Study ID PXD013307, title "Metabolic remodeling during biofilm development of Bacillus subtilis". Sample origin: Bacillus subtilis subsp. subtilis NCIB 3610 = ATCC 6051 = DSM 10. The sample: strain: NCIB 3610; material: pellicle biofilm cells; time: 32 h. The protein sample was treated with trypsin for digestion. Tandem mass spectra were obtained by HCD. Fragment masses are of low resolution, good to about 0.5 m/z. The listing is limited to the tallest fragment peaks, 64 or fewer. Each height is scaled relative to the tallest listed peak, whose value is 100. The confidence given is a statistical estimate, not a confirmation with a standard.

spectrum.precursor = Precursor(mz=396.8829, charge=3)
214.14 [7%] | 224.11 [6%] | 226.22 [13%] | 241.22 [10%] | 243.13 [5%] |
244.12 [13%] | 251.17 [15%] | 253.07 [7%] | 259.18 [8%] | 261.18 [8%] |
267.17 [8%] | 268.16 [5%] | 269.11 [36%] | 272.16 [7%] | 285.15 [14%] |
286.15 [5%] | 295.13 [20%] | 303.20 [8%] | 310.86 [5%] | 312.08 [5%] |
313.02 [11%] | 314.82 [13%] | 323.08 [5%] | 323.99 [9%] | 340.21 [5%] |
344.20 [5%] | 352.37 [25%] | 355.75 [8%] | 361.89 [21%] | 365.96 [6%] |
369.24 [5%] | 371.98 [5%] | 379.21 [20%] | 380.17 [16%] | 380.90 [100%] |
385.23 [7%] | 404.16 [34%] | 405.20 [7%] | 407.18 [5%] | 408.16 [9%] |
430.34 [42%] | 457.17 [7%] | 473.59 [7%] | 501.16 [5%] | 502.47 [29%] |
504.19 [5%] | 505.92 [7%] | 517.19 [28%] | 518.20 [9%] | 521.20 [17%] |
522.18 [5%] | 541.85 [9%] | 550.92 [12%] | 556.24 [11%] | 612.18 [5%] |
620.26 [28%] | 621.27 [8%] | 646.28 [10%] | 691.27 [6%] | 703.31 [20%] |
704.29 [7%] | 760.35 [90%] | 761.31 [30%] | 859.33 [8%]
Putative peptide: ANGSVGGEITKR - 99%
PTMs: none
Molecular formula: C48H85N17O18
Calculated monoisotopic mass: 1187.6258 Da
Precursor mass error: +0.9 ppm
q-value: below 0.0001
Precursor neutral mass: 1187.627 Da
Order not fixed by the main ion series: A1-N2, K11-R12
Explained peaks:
243.13 b3
272.16 b7++
285.15 y2-H2O
303.20 y2
313.02 b4-NH3
352.37 y6++
380.90 y7++
404.16 y3
405.20 y3 isotope
430.34 y8++
473.59 y9++
502.47 y10++
517.19 y4
518.20 y4 isotope
646.28 y5
703.31 y6
704.29 y6 isotope
760.35 y7
761.31 y7 isotope
859.33 y8